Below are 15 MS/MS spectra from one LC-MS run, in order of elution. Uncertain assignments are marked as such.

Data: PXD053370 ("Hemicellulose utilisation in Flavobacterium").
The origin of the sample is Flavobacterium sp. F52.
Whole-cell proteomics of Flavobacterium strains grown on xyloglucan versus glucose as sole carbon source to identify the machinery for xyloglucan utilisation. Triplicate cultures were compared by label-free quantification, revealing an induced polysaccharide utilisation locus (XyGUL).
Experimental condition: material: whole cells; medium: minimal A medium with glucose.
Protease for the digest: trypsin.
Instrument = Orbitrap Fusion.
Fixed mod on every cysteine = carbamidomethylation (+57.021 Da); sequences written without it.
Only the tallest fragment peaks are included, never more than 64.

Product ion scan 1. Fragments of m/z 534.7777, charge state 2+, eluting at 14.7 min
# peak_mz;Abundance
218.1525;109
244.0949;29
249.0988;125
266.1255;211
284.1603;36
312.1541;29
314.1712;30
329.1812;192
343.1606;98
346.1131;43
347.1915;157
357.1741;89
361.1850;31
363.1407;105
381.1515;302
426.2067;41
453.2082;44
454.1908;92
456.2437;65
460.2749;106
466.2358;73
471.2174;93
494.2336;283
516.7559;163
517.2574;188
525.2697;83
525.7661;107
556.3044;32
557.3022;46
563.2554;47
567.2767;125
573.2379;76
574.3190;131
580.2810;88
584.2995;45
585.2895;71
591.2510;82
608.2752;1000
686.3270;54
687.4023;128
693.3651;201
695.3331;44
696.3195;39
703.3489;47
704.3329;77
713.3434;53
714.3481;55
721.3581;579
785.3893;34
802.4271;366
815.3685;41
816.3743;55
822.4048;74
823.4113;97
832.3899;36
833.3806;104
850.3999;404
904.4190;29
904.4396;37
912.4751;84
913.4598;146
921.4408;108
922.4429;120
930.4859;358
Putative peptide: no reliable match
Part of the spectrum fits: HQDLNLEAK (2+), giving 266.1255 b2; 347.1915 y3; 381.1515 b3; 460.2749 y4; 494.2336 b4; 574.3190 y5; 608.2752 b5; 687.4023 y6; 721.3581 b6; 802.4271 y7; 850.3999 b7; 921.4408 b8; 930.4859 y8

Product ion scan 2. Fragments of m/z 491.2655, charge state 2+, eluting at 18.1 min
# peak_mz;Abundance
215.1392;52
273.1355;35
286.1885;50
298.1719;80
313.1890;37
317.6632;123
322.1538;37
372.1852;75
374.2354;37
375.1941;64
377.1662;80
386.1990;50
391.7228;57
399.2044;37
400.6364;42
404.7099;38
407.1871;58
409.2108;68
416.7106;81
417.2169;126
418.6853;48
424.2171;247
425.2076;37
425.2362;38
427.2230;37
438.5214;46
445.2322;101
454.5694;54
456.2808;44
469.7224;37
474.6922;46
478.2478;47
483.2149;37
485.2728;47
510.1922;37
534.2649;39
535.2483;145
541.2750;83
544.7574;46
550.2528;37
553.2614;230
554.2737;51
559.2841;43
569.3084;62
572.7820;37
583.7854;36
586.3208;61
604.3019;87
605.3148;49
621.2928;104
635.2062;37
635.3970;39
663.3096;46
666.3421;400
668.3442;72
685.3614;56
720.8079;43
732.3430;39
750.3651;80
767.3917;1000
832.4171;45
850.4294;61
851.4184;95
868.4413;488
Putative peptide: ITTIENKY
Match confidence: 0.90
Also possible: none in contention
Assignments: 215.1392 b2; 298.1719 b3-H2O; 372.1852 ENK internal; 375.1941 y6-H2O(2+); 391.7228 b7-H2O(2+); 407.1871 y3-NH3; 424.2171 y3; 445.2322 TTIE internal; 485.2728 IENK internal; 535.2483 y4-H2O; 553.2614 y4; 666.3421 y5; 750.3651 y6-NH3; 767.3917 y6; 850.4294 y7-H2O; 851.4184 y7-NH3; 868.4413 y7

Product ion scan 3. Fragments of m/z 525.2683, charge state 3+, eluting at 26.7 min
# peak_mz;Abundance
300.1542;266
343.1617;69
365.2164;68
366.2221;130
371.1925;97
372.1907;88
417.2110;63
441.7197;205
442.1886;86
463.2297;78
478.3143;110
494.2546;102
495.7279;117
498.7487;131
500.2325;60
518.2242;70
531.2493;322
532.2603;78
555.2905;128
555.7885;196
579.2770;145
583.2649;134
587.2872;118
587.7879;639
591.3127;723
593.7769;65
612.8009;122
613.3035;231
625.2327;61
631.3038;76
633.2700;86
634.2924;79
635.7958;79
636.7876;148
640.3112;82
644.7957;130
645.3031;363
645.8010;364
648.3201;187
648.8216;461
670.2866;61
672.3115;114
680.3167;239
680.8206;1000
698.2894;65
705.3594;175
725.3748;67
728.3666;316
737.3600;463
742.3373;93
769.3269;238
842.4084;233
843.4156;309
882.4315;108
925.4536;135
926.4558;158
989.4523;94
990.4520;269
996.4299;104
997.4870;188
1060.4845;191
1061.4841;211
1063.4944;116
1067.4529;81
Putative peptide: no confident match

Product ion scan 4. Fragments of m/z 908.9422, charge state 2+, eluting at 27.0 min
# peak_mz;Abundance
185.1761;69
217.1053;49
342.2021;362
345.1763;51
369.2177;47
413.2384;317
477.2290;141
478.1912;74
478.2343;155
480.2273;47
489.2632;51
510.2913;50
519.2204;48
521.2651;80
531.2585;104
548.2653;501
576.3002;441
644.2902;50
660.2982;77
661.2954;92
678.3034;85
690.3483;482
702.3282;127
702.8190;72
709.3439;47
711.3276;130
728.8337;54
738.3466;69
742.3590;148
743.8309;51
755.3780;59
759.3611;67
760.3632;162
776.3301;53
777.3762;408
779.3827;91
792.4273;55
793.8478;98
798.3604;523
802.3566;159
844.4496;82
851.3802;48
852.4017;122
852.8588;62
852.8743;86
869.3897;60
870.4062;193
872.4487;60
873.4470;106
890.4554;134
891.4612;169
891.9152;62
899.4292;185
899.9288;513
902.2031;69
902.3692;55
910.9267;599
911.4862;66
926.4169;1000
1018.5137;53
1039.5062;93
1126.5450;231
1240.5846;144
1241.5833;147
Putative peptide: IVEAYNSIGASYANTDK as its M+1 isotope
Match confidence: 0.90
Also possible: none in contention
Assignments: 342.2021 b3; 345.1763 y3-H2O; 413.2384 b4; 477.2290 y4; 478.1912 EAYN internal; 548.2653 y5; 576.3002 b5; 690.3483 b6; 702.3282 y13(2+); 711.3276 y6; 728.8337 y14-H2O(2+); 759.3611 b7-H2O; 760.3632 b7-NH3; 777.3762 b7; 793.8478 y15-NH3(2+); 798.3604 y7; 802.3566 y15(2+); 851.3802 y8-H2O; 869.3897 y8; 872.4487 b8-H2O; 873.4470 b8-NH3; 890.4554 b8; 891.4612 b8+i; 899.4292 p-H2O(2+); 899.9288 p-NH3(2+); 926.4169 y9; 1018.5137 b10; 1039.5062 y10; 1126.5450 y11; 1240.5846 y12; 1241.5833 y12+i

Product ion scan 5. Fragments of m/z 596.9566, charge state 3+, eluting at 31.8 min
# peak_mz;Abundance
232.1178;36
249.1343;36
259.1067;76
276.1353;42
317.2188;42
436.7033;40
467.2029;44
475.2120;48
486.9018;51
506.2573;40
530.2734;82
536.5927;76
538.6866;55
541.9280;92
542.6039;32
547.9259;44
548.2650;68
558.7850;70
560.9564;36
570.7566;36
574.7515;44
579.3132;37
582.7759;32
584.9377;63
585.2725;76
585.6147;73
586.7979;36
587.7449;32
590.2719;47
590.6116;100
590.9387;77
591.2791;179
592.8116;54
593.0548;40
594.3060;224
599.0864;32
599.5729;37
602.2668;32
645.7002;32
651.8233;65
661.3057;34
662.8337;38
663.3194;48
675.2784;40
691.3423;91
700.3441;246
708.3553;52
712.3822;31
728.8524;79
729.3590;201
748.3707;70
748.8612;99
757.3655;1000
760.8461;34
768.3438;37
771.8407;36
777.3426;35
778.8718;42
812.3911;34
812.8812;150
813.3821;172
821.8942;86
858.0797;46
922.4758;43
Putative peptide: unknown

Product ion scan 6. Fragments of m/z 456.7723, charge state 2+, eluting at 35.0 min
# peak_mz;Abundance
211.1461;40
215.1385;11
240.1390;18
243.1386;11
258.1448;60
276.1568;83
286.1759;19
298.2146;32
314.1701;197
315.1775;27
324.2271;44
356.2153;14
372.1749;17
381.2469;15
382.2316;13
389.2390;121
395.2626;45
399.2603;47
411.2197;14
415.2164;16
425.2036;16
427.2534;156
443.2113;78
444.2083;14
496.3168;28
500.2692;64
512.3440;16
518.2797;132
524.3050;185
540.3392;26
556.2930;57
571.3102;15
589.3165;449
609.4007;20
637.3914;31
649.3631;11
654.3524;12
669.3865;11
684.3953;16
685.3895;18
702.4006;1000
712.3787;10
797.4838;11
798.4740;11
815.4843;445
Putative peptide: EIALLPEK
Match confidence: 0.40
Also possible: none in contention
Assignments: 215.1385 a2; 243.1386 b2; 258.1448 y2-H2O; 276.1568 y2; 286.1759 a3; 314.1701 b3; 399.2603 a4; 427.2534 b4; 512.3440 a5; 540.3392 b5; 609.4007 a6; 637.3914 b6

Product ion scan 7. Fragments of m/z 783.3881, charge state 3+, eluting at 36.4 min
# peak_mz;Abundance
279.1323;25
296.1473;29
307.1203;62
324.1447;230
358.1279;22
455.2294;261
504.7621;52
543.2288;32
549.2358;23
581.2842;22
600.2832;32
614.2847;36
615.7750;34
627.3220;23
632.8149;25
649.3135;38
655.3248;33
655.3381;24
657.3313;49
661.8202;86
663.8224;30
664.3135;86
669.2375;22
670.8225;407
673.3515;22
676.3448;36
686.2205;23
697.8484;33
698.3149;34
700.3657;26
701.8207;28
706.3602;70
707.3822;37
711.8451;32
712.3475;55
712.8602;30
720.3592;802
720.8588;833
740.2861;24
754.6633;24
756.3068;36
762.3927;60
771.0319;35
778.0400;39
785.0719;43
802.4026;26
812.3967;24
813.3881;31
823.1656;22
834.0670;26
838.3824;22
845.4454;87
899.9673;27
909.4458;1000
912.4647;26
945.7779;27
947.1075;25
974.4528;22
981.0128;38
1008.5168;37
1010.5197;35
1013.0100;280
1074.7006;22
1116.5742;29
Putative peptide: WHPEKPYGMTLVPGGSFIM[Oxidation]GK
Match confidence: 0.90
Also possible: none in contention
Assignments: 296.1473 a2; 324.1447 b2; 455.2294 y9(2+); 504.7621 y10(2+); 614.2847 b10(2+); 661.8202 b11-H2O(2+); 670.8225 b11(2+); 711.8451 b12-NH3(2+); 712.3475 b12-NH3(2+)+i; 720.3592 b12(2+); 720.8588 b12(2+)+i; 812.3967 y8; 845.4454 y9-CH4SO; 899.9673 y17(2+); 909.4458 y9; 981.0128 y19-CH4SO(2+); 1008.5168 y10; 1013.0100 y19(2+)

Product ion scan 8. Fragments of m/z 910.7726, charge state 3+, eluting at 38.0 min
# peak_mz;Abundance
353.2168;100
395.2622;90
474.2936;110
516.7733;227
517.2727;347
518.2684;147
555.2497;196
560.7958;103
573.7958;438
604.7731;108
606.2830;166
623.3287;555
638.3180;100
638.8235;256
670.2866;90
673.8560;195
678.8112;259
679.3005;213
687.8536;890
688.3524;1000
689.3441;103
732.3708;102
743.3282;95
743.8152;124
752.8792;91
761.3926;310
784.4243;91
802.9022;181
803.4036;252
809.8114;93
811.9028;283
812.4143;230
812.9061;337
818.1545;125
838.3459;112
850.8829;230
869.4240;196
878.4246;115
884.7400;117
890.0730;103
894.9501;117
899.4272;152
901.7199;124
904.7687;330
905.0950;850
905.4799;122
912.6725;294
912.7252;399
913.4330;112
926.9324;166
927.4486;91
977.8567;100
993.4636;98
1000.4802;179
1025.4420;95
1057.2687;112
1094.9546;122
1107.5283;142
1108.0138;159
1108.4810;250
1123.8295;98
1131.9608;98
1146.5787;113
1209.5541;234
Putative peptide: unknown

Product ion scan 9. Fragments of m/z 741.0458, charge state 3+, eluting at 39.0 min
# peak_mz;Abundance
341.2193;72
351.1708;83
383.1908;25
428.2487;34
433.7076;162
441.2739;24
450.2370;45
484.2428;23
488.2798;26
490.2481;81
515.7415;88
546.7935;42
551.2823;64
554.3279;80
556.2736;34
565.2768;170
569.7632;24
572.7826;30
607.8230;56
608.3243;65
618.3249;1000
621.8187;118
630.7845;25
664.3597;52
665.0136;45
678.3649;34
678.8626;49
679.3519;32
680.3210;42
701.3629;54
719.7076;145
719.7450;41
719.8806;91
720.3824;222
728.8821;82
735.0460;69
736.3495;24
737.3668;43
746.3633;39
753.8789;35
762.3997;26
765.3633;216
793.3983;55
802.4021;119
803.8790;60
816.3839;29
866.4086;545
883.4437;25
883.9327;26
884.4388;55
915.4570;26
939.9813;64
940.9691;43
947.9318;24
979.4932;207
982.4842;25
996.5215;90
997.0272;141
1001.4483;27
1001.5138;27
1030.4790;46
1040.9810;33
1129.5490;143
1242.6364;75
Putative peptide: IKDGWTDVDVIITM[Oxidation]PAVM[Oxidation]GK
Match confidence: 0.99
Also possible: none in contention
Assignments: 351.1708 y3; 383.1908 y7(2+); 433.7076 y8(2+); 450.2370 y4; 490.2481 y9(2+); 515.7415 b9(2+); 546.7935 y10(2+); 554.3279 y6-CH4SO; 556.2736 b10-H2O(2+); 565.2768 b10(2+); 618.3249 y6; 621.8187 b11(2+); 678.3649 b12(2+); 678.8626 b12(2+)+i; 701.3629 b6; 719.7076 p-CH4SO(3+); 719.8806 b13-H2O(2+); 720.3824 b13-NH3(2+); 728.8821 b13(2+); 735.0460 p-H2O(3+); 765.3633 y7; 793.3983 b14-H2O(2+); 802.4021 b14(2+); 816.3839 b7; 866.4086 y8; 915.4570 b8; 979.4932 y9; 1030.4790 b9; 1129.5490 b10; 1242.6364 b11

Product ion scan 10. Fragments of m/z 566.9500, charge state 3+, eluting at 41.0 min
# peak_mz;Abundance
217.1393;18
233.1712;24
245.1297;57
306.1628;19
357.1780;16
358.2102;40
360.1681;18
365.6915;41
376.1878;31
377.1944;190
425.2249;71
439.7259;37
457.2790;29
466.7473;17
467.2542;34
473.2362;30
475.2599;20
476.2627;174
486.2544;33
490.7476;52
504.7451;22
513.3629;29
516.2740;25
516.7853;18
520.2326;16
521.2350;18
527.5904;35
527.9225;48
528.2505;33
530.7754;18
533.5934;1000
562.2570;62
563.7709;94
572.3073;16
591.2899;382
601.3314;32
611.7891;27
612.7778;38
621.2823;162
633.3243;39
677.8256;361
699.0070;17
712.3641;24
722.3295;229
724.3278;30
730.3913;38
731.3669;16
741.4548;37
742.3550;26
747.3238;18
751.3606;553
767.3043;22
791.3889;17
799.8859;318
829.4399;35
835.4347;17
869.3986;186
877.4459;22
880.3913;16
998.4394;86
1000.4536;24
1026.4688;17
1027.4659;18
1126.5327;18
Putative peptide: no peptide assigned
Part of the spectrum fits: VPFLDKEFMDVAMR (3+), giving 377.1944 y3; 457.2790 b4; 476.2627 y4; 572.3073 b5; 591.2899 y5; 722.3295 y6; 829.4399 b7; 869.3986 y7; 998.4394 y8; 1126.5327 y9

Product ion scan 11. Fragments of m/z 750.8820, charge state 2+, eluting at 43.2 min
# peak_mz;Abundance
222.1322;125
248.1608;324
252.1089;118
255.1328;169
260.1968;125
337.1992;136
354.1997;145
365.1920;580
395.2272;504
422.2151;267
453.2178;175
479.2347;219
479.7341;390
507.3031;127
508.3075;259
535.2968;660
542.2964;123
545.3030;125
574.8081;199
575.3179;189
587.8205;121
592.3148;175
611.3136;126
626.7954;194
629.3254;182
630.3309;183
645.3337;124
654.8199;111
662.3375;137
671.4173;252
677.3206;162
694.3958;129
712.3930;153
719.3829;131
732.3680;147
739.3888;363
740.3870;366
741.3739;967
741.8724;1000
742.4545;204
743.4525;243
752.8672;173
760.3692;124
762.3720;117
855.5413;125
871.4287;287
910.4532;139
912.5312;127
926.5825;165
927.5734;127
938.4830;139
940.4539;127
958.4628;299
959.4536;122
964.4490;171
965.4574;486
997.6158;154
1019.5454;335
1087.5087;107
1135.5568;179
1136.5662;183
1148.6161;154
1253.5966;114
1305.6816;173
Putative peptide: unidentified
Part of the spectrum fits: HGGLGLGFMSFFTK (2+), giving 248.1608 y2; 252.1089 b3; 365.1920 b4; 395.2272 y3; 422.2151 b5; 535.2968 b6; 542.2964 y4; 629.3254 y5; 739.3888 b8; 760.3692 y6

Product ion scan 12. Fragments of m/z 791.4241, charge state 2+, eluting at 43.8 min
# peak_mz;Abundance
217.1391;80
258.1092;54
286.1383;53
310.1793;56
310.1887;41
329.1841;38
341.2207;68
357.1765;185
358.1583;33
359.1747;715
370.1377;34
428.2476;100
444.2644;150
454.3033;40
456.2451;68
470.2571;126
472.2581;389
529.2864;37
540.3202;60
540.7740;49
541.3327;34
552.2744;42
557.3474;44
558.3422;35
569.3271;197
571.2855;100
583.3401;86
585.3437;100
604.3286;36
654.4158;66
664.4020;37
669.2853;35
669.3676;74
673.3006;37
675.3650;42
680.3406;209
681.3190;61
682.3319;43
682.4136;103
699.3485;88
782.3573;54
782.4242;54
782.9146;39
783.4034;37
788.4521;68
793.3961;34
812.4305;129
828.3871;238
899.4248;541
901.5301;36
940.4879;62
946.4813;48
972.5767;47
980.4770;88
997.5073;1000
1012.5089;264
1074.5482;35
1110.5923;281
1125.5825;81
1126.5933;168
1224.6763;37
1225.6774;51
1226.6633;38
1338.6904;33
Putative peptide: VAGEVLLAFETEFR as its M+1 isotope
Match confidence: 0.90
Also possible: none in contention
Assignments: 258.1092 AGE internal; 286.1383 GEV internal; 329.1841 a4; 357.1765 b4; 428.2476 a5; 456.2451 b5; 541.3327 a6; 552.2744 y4; 569.3271 b6; 654.4158 a7; 664.4020 b7-H2O; 681.3190 y5; 682.4136 b7; 828.3871 y6; 899.4248 y7; 1012.5089 y8; 1125.5825 y9; 1126.5933 y9+i

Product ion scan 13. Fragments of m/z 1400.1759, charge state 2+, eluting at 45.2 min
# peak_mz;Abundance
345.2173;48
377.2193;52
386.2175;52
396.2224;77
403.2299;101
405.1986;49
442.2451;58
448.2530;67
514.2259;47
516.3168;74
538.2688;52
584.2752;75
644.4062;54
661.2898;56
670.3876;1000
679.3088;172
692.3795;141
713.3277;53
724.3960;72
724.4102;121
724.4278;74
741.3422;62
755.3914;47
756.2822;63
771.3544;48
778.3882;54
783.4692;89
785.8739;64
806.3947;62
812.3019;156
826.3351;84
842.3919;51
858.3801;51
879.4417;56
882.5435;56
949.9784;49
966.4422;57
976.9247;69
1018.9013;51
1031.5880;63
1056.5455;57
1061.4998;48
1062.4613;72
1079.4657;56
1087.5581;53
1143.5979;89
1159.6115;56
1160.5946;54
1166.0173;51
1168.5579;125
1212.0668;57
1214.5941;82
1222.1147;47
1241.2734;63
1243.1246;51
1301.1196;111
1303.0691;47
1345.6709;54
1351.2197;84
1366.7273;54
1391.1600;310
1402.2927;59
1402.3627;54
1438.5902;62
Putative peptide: none found
Part of the spectrum fits: EGEYFEGPAVVFEGEFEVIPGLQAGK (2+), giving 403.2299 y4; 516.3168 y5; 670.3876 y7; 783.4692 y8; 882.5435 y9; 1079.4657 b10

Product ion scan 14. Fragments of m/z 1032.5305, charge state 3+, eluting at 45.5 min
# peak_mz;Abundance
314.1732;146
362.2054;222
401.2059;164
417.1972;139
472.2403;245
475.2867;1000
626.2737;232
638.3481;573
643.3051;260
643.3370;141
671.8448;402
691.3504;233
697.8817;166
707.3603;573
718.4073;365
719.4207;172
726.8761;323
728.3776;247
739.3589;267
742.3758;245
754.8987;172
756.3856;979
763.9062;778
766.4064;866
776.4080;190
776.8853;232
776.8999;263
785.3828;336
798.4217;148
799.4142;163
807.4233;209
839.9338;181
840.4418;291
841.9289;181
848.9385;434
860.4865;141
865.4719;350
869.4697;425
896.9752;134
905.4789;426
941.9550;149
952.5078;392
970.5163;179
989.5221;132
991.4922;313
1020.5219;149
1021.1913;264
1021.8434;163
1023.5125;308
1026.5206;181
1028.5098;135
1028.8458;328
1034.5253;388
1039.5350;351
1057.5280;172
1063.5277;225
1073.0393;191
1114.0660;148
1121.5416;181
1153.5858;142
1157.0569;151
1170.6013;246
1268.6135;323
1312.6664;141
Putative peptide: no peptide assigned

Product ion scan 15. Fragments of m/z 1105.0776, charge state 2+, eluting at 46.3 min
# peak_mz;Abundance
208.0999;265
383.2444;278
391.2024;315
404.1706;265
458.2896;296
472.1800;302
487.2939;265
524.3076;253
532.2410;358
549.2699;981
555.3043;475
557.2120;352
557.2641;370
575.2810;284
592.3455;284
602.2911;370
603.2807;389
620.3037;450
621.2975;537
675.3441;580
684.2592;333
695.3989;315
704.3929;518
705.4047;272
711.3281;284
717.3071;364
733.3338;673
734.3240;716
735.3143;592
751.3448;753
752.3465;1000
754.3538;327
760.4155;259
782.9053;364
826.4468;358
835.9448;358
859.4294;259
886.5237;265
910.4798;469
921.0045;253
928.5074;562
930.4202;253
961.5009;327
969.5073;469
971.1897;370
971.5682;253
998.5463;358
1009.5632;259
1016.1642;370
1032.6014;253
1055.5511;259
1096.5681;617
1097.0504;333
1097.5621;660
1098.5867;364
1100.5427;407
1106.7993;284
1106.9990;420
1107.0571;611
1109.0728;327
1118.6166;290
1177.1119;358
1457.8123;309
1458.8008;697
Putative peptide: no reliable match